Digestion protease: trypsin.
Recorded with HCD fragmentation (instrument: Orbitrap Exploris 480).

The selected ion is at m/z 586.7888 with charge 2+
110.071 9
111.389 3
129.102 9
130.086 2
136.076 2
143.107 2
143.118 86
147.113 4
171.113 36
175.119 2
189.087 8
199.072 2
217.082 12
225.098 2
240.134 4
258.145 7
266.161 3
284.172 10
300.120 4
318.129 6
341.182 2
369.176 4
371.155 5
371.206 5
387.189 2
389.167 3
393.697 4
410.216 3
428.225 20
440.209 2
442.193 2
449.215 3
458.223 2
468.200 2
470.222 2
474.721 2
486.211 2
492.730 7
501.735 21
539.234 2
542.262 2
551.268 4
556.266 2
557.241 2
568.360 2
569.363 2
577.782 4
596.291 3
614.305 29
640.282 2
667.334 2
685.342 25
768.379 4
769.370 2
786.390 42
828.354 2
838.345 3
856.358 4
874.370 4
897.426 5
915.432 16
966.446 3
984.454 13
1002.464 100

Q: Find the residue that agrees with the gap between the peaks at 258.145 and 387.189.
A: That is a gap of 129.044, so it matches glutamate (E) (residue mass 129.043).

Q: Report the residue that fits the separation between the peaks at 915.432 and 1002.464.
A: Gap 87.032: serine (S), residue mass 87.032.

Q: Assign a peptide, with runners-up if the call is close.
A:
1. AVSETAWGSHK: almost certain

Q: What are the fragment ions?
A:
imm H 110.071
y1-H2O+ 129.102
y1-NH3+ 130.086
a2+ 143.118
y1+ 147.113
b2+ 171.113
int. SE-CO 189.087
int. SE-H2O 199.072
int. SE 217.082
int. SH 225.098
b3-H2O+ 240.134
b3+ 258.145
y2-H2O+ 266.161
y2+ 284.172
int. SET-H2O 300.120
int. SET 318.129
b4-H2O+ 369.176
y3+ 371.206
b4+ 387.189
int. SETA 389.167
y7++ 393.697
y4-H2O+ 410.216
y4+ 428.225
y8-H2O++ 449.215
y8++ 458.223
int. WGSH 468.200
b5-H2O+ 470.222
y9-H2O++ 492.730
y9++ 501.735
y10-H2O++ 542.262
y10++ 551.268
prec-H2O++ 577.782
y5-H2O+ 596.291
y5+ 614.305
y6-H2O+ 667.334
y6+ 685.342
y7-H2O+ 768.379
y7-NH3+ 769.370
y7+ 786.390
y8-H2O+ 897.426
y8+ 915.432
y9-H2O+ 984.454
y9+ 1002.464

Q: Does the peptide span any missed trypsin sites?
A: No site was missed.

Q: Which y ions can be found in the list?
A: y1, y2, y3, y4, y5, y6, y7, y8, y9 and y10.

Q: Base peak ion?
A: m/z 1002.464 is identified as y9+, representing the last 9 residues (SETAWGSHK), charge 1+.

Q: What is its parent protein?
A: beta-N-acetylhexosaminidase (Amuc_1032, B2UQX3), residues 446 to 456.